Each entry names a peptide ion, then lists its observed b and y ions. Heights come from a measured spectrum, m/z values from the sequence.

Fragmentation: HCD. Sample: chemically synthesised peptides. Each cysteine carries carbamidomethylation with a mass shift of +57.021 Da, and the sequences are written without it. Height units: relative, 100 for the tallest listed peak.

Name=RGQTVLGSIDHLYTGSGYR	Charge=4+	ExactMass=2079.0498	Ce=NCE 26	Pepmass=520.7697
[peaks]
1. peak 175.119 4 "y1"
2. peak 222.122 2 "b4^2+"
3. peak 271.656 9 "b5^2+"
4. peak 328.198 2 "b6^2+"
5. peak 338.182 2 "y2"
6. peak 342.188 4 "b3"
7. peak 356.709 2 "b7^2+"
8. peak 395.204 2 "y3"
9. peak 443.236 47 "b4"
10. peak 482.236 4 "y4"
11. peak 513.591 3 "y14^3+"
12. peak 514.607 8 "b14^3+"
13. peak 527.259 6 "y9^2+"
14. peak 539.257 7 "y5"
15. peak 542.305 52 "b5"
16. peak 584.773 5 "y10^2+"
17. peak 639.352 7 "b12^2+"
18. peak 640.305 7 "y6"
19. peak 641.315 9 "y11^2+"
20. peak 655.389 5 "b6"
21. peak 684.831 19 "y12^2+"
22. peak 712.410 2 "b7"
23. peak 713.341 95 "y13^2+"
24. peak 720.883 4 "b13^2+"
25. peak 769.884 100 "y14^2+"
26. peak 803.368 11 "y7"
27. peak 916.452 3 "y8"
28. peak 1053.511 3 "y9"

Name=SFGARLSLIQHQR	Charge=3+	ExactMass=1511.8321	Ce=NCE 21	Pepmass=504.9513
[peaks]
1. peak 175.119 3 "y1"
2. peak 220.622 4 "y3^2+"
3. peak 235.108 14 "b2"
4. peak 284.651 6 "y4^2+"
5. peak 303.178 6 "y2"
6. peak 341.193 9 "y5^2+"
7. peak 360.195 2 "b7^2+"
8. peak 397.735 1 "y6^2+"
9. peak 416.737 5 "b8^2+"
10. peak 440.236 22 "y3"
11. peak 441.251 5 "y7^2+"
12. peak 473.279 5 "b9^2+"
13. peak 519.267 1 "b5"
14. peak 537.309 4 "b10^2+"
15. peak 568.295 31 "y4"
16. peak 605.838 7 "b11^2+"
17. peak 611.362 3 "y10^2+"
18. peak 632.352 2 "b6"
19. peak 639.873 100 "y11^2+"
20. peak 669.867 3 "b12^2+"
21. peak 681.379 6 "y5"
22. peak 713.407 4 "y12^2+"
23. peak 719.383 4 "b7"
24. peak 832.468 19 "b8"
25. peak 945.552 7 "b9"
26. peak 1073.610 3 "b10"

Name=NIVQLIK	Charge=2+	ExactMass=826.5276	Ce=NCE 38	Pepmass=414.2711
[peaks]
1. peak 147.113 44 "y1"
2. peak 228.134 100 "b2"
3. peak 260.197 32 "y2"
4. peak 327.203 2 "b3"
5. peak 373.281 28 "y3"
6. peak 501.340 21 "y4"
7. peak 600.408 37 "y5"

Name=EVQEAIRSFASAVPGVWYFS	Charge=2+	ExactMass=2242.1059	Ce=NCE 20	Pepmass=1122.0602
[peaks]
1. peak 253.118 1 "y2"
2. peak 416.182 2 "y3"
3. peak 486.219 1 "b4"
4. peak 557.257 1 "b5"
5. peak 602.261 9 "y4"
6. peak 645.328 1 "b12^2+"
7. peak 670.341 1 "b6"
8. peak 694.862 3 "b13^2+"
9. peak 701.329 1 "y5"
10. peak 743.388 1 "b14^2+"
11. peak 771.899 1 "b15^2+"
12. peak 821.433 3 "b16^2+"
13. peak 826.442 2 "b7"
14. peak 855.404 100 "y7"
15. peak 913.474 1 "b8"
16. peak 914.473 5 "b17^2+"
17. peak 954.472 9 "y8"
18. peak 996.005 5 "b18^2+"
19. peak 1025.509 1 "y9"
20. peak 1060.542 3 "b9"
21. peak 1069.539 3 "b19^2+"
22. peak 1112.541 2 "y10"
23. peak 1131.579 6 "b10"
24. peak 1183.578 1 "y11"
25. peak 1218.611 2 "b11"
26. peak 1289.648 9 "b12"
27. peak 1388.717 82 "b13"
28. peak 1417.679 1 "y13"
29. peak 1485.770 1 "b14"
30. peak 1542.791 1 "b15"
31. peak 1573.780 1 "y14"
32. peak 1641.859 8 "b16"
33. peak 1827.939 1 "b17"

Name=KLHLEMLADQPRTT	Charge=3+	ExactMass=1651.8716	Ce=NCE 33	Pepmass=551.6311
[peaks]
1. peak 120.066 88 "y1"
2. peak 221.113 11 "y2"
3. peak 237.637 11 "y4^2+"
4. peak 242.186 23 "b2"
5. peak 311.190 12 "b5^2+"
6. peak 376.710 22 "b6^2+"
7. peak 377.214 16 "y3"
8. peak 379.245 9 "b3"
9. peak 433.252 25 "b7^2+"
10. peak 451.241 4 "y8^2+"
11. peak 468.770 10 "b8^2+"
12. peak 474.267 100 "y4"
13. peak 526.284 13 "b9^2+"
14. peak 590.313 11 "b10^2+"
15. peak 602.326 41 "y5"
16. peak 717.353 51 "y6"
17. peak 752.412 28 "b6"
18. peak 788.390 40 "y7"
19. peak 865.496 14 "b7"
20. peak 901.474 9 "y8"
21. peak 936.534 6 "b8"
22. peak 1051.560 6 "b9"

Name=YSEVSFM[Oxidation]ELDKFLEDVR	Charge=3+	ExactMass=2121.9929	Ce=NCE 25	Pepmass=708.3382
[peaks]
1. peak 175.119 2 "y1"
2. peak 251.103 43 "b2"
3. peak 274.187 48 "y2"
4. peak 316.174 1 "y5^2+"
5. peak 380.145 29 "b3"
6. peak 389.214 3 "y3"
7. peak 389.708 1 "y6^2+"
8. peak 453.756 3 "y7^2+"
9. peak 479.214 14 "b4"
10. peak 511.269 2 "y8^2+"
11. peak 518.257 8 "y4"
12. peak 566.246 2 "b5"
13. peak 567.811 2 "y9^2+"
14. peak 631.341 7 "y5"
15. peak 632.333 4 "y10^2+"
16. peak 673.303 1 "b11^2+"
17. peak 705.850 9 "y11^2+"
18. peak 713.314 1 "b6"
19. peak 746.837 1 "b12^2+"
20. peak 778.409 5 "y6"
21. peak 779.385 21 "y12^2+"
22. peak 803.379 1 "b13^2+"
23. peak 822.901 100 "y13^2+"
24. peak 860.349 1 "b7"
25. peak 867.900 1 "b14^2+"
26. peak 872.435 54 "y14^2+"
27. peak 906.504 3 "y7"
28. peak 925.414 2 "b15^2+"
29. peak 936.956 66 "y15^2+"
30. peak 980.472 48 "y16^2+"
31. peak 989.392 1 "b8"
32. peak 1021.531 2 "y8"
33. peak 1102.476 1 "b9"
34. peak 1134.615 1 "y9"
35. peak 1217.503 1 "b10"
36. peak 1263.658 1 "y10"
37. peak 1345.598 1 "b11"
38. peak 1410.693 1 "y11"
39. peak 1492.667 1 "b12"

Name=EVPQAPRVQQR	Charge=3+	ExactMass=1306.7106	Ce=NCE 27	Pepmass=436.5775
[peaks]
1. peak 175.119 1 "y1"
2. peak 229.118 3 "b2"
3. peak 303.178 1 "y2"
4. peak 343.706 1 "y5^2+"
5. peak 392.233 5 "y6^2+"
6. peak 427.751 16 "y7^2+"
7. peak 491.781 17 "y8^2+"
8. peak 530.305 1 "y4"
9. peak 540.307 100 "y9^2+"
10. peak 589.841 1 "y10^2+"
11. peak 877.489 1 "b8"

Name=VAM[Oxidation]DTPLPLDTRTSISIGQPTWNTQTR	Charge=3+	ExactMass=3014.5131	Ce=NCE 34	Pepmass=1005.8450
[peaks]
1. peak 171.113 27 "b2"
2. peak 175.119 20 "y1"
3. peak 276.167 8 "y2"
4. peak 318.148 18 "b3"
5. peak 404.225 5 "y3"
6. peak 433.175 13 "b4"
7. peak 502.251 12 "y8^2+"
8. peak 505.273 10 "y4"
9. peak 534.223 22 "b5"
10. peak 619.316 13 "y5"
11. peak 631.276 6 "b6"
12. peak 805.395 17 "y6"
13. peak 906.443 12 "y7"
14. peak 974.006 100 "y17^2+"
15. peak 1003.496 69 "y8"
16. peak 1007.020 8 "b19^2+"
17. peak 1031.519 5 "y18^2+"
18. peak 1131.554 5 "y9"
19. peak 1136.588 43 "y20^2+"
20. peak 1188.576 29 "y10"
21. peak 1193.130 7 "y21^2+"
22. peak 1241.656 81 "y22^2+"
23. peak 1292.180 11 "y23^2+"
24. peak 1301.660 5 "y11"
25. peak 1349.693 6 "y24^2+"
26. peak 1388.692 12 "y12"
27. peak 1588.808 5 "y14"